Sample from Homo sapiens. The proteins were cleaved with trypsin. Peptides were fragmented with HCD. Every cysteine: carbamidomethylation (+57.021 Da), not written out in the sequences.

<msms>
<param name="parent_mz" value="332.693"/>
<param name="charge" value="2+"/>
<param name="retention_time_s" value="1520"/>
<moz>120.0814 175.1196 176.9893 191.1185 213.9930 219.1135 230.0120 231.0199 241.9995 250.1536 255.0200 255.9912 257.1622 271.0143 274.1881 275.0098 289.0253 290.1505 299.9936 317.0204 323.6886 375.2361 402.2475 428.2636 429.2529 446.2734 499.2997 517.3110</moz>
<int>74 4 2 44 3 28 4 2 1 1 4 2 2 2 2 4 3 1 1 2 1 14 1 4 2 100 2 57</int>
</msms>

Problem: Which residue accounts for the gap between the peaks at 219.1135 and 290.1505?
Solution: The gap equals 71.0370 and corresponds to alanine (A), which has a residue mass of 71.0371.

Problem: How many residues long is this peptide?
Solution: Peptide length = 6 residues.

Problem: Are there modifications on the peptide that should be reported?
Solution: Negative.

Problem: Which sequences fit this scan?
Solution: FAATVR, 99%

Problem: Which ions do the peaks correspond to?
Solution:
446.2734,y4
120.0814,immonium F
517.3110,y5
191.1185,a2
219.1135,b2
375.2361,y3
175.1196,y1
428.2636,y4-H2O
274.1881,y2
499.2997,y5-H2O
257.1622,y2-NH3
290.1505,b3
323.6886,parent-H2O++
250.1536,y5-H2O++

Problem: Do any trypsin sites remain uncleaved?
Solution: None present.

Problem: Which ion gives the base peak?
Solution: The m/z 446.2734 peak is y4, meaning the last 4 residues (ATVR), charge 1+.